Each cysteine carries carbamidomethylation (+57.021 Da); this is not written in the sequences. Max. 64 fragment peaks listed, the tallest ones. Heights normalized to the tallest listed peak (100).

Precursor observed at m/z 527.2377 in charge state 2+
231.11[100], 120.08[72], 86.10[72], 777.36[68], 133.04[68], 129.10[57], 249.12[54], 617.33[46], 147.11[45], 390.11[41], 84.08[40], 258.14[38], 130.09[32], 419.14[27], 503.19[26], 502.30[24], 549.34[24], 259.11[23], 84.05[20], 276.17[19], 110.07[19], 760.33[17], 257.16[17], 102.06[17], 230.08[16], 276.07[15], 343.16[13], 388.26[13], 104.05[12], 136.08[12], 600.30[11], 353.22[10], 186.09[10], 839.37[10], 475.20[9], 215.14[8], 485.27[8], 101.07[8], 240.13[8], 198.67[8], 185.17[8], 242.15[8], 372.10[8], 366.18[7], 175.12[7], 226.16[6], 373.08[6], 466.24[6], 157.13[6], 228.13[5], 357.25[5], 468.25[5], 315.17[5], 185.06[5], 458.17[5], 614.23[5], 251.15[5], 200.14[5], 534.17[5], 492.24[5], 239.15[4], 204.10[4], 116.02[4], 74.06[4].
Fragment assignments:
- 147.11: y1 +K
- 388.26: y3 +LQ
- 502.30: y4 +N
- 617.33: y5 +D
- 777.36: y6 +C
- 129.10: y1-H2O
- 130.09: y1-NH3
- 257.16: y2-H2O
- 258.14: y2-NH3
- 485.27: y4-NH3
- 600.30: y5-NH3
- 760.33: y6-NH3
- 259.11: b2-H2O
- 419.14: b3-H2O
- 534.17: b4-H2O
- 102.06: a1
- 249.12: a2
- 200.14: internal-NL-CO
- 228.13: internal-NL
- 230.08: internal-DN
- 242.15: internal-LQ
- 276.07: internal-CD
- 343.16: internal-DNL
- 390.11: internal-CDN
- 503.19: internal-CDNL
- 84.05: E-H2O immonium
- 84.08: K-NH3 immonium
- 86.10: L/I immonium
- 101.07: Q immonium
- 120.08: F immonium
- 133.04: C(cam) immonium
Putative peptide: EFCDNLQK (confidence 0.99)
Chemical formula: C44H68N12O16S
Mass error: +1.1 ppm
Matched intensity: 72%
Cleavages seen: 5 of 7
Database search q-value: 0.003
Source protein: Exodeoxyribonuclease (exoA, A0A0B7GZ74)
Position in protein: 135-142
Residues the ladder does not order: E1-F2, L6-Q7

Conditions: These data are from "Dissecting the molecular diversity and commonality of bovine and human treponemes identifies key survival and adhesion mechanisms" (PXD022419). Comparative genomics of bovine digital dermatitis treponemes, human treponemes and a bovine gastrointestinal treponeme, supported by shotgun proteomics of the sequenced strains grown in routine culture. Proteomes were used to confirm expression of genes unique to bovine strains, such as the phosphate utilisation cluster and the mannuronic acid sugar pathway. Sample conditions: organism: Treponema phagedenis; material: cell pellet. The proteins underwent trypsin digestion. The peptides were measured on Q Exactive.